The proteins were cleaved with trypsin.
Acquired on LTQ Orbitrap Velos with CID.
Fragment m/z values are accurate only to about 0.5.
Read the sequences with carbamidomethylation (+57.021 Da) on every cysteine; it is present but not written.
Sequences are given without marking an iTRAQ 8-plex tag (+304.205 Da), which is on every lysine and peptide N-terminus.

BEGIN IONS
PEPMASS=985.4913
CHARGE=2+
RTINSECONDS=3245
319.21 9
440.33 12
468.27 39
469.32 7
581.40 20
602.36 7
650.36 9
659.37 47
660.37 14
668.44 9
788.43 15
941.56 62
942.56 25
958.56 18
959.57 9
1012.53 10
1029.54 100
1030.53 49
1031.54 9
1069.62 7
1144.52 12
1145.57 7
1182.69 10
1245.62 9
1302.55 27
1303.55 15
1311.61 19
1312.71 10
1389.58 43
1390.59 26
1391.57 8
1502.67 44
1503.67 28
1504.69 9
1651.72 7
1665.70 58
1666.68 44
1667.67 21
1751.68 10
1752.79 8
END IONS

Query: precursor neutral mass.
Take the m/z, subtract 1.00728, multiply what remains by 2, and you get 1968.968 Da.

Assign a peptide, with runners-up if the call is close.
YLSGTDAGLEGGPESGR (very high, 99%)

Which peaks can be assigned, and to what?
  1029.54 y11
  941.56 b6
  1030.53 y11 M+1
  659.37 y7
  1502.67 y16
  1389.58 y15
  468.27 b1
  1503.67 y16 M+1
  1302.55 y14
  1390.59 y15 M+1
  942.56 b6 M+1
  581.40 b2
  1311.61 b10
  958.56 y10
  1303.55 y14 M+1
  788.43 y8
  660.37 y7 M+1
  1144.52 y12
  440.33 a1
  1012.53 b7
  1312.71 b10 M+1
  1182.69 b9
  959.57 y10 M+1
  1245.62 y13
  650.36 b3-H2O
  668.44 b3
  319.21 y3
  1145.57 y12 M+1
  1069.62 b8
  469.32 b1 M+1
  1651.72 b14
  602.36 y6

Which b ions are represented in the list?
b1, b2, b3, b6, b7, b8, b9, b10 and b14.

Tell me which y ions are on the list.
y3, y6, y7, y8, y10, y11, y12, y13, y14, y15 and y16.

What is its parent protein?
BUD13 homolog (Bud13, Q4QQU1, Rattus norvegicus), residues 16 to 32.

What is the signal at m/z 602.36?
That peak, m/z 602.36, is y6: the last 6 residues (GPESGR), charge 1+.